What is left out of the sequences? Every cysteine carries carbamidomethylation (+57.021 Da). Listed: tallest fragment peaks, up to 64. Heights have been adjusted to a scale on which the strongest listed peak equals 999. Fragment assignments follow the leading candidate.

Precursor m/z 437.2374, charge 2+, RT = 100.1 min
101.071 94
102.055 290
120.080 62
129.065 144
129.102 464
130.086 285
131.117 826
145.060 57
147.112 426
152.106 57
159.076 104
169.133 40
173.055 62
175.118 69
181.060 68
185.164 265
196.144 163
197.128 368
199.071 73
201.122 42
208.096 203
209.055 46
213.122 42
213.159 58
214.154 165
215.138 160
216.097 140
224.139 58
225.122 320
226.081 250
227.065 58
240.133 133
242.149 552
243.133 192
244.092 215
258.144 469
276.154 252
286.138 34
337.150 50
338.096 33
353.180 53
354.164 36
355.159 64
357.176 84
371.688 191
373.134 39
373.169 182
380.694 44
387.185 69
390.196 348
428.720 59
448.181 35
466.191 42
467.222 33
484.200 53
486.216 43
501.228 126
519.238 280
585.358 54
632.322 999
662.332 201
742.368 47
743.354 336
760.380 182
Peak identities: 147.11 y1+ +K, 276.15 y2+ +E, 390.20 y3+ +N, 519.24 y4+ +E, 632.32 y5+ +I, 760.38 y6+ +Q, 380.69 y6++, 242.15 b2+ +LQ, 129.10 y1-H2O+, 130.09 y1-NH3+, 258.14 y2-H2O+, 373.17 y3-NH3+, 501.23 y4-H2O+, 742.37 y6-H2O+, 743.35 y6-NH3+, 371.69 y6-H2O++, 224.14 b2-H2O+, 225.12 b2-NH3+, 214.15 a2+, 428.72 p-NH3++, 215.14 IE-CO internal, 216.10 EN-CO internal, 226.08 EN-H2O internal, 243.13 IE internal, 244.09 EN internal, 357.18 IEN internal, 373.13 ENE internal, 486.22 IENE internal, 101.07 Imm-Q, 102.06 Imm-E
Possible identities:
#1 LQIENEK [confident, 99%]
Share of listed intensity explained: 66%
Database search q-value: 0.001
Residues the ladder does not order: none

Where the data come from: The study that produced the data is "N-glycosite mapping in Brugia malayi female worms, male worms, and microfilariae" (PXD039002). The sample originates from Brugia malayi. Sample details: material: whole worms; time: adult male; treatment: PNGase F deglycosylation in 18O water; extract: total tryptic peptides (no enrichment). Digestion: trypsin. The peptides were measured on Q Exactive.